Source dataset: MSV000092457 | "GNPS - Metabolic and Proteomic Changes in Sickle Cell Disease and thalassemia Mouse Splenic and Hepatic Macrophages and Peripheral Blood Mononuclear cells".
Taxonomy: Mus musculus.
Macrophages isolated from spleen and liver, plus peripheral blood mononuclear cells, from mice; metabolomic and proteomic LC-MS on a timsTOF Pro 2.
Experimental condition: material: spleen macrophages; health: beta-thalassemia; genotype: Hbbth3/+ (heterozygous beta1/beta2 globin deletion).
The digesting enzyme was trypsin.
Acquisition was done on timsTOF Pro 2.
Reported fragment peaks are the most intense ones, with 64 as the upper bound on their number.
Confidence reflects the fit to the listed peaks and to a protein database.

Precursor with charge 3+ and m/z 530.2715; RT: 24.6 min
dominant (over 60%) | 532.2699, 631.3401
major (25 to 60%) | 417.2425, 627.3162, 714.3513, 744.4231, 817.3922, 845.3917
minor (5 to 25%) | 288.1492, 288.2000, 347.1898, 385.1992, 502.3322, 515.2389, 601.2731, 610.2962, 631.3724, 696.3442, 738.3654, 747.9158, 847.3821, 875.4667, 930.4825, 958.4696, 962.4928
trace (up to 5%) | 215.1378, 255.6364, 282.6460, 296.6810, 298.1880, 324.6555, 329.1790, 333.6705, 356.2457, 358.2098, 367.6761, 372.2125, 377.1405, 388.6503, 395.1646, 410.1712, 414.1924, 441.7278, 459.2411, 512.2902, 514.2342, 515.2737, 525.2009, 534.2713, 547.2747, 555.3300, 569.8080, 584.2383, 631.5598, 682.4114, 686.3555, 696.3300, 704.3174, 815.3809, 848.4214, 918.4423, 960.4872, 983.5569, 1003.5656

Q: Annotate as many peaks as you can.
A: 288.2000 y2 +LR, 417.2425 y3 +E, 532.2699 y4 +D, 631.3401 y5 +V, 744.4231 y6 +L, 875.4667 y7 +M, 962.4928 y8 +S, 738.3654 y12²⁺, 512.2902 b4, 627.3162 b5 +D, 714.3513 b6 +S, 845.3917 b7 +M, 958.4696 b8 +L, 515.2389 y4-NH3, 610.2962 b5-NH3, 696.3442 b6-H2O, 414.1924 b7-H2O²⁺, 356.2457 a3, 686.3555 a6, 817.3922 a7, 930.4825 a8, 514.2342 internal NRQD

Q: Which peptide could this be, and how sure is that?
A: LNRQDSMLVDELR 0.99

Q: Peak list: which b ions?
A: b4, b5, b6, b7 and b8.